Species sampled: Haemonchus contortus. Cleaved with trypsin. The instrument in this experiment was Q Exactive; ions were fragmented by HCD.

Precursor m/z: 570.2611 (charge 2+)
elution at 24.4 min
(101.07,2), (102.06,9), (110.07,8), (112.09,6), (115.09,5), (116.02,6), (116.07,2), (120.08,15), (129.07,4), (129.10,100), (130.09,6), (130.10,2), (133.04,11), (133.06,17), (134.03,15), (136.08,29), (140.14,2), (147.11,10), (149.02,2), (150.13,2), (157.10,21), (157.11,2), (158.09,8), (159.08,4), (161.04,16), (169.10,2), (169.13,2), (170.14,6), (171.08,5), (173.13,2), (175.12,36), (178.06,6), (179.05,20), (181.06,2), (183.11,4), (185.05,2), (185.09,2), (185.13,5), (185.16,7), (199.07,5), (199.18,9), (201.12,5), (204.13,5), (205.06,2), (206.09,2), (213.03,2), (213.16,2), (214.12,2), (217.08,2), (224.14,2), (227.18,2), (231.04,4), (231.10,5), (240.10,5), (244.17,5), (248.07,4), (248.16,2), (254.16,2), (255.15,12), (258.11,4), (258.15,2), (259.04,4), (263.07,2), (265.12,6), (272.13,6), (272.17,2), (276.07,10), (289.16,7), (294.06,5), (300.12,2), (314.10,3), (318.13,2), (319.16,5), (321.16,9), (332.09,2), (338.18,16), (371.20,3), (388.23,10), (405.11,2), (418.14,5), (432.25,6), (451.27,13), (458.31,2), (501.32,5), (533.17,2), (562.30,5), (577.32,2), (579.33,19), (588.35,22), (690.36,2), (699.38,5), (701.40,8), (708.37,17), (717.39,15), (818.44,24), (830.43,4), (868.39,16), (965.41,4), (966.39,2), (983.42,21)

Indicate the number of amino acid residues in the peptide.
A total of 9 residues.

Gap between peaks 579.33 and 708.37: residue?
The gap is 129.04, which matches glutamate (E), residue mass 129.04.

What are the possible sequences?
1. GVDC[Carbamidomethyl]EQIYR: confident

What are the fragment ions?
101.07 = immonium Q, 102.06 = immonium E, 112.09 = immonium R-NH3, 129.10 = a2, 133.04 = immonium C(cam), 136.08 = immonium Y, 157.10 = b2, 157.11 = y1-H2O, 158.09 = y1-NH3, 175.12 = y1, 240.10 = EQ-H2O internal, 248.07 = DC[Carbamidomethyl]-CO internal, 258.11 = EQ internal, 276.07 = DC[Carbamidomethyl] internal, 321.16 = y2-NH3, 338.18 = y2, 405.11 = DC[Carbamidomethyl]E internal, 418.14 = C[Carbamidomethyl]EQ internal, 451.27 = y3, 533.17 = DC[Carbamidomethyl]EQ internal, 562.30 = y4-NH3, 579.33 = y4, 690.36 = y5-H2O, 708.37 = y5, 868.39 = y6, 965.41 = b8, 966.39 = y7-NH3, 983.42 = y7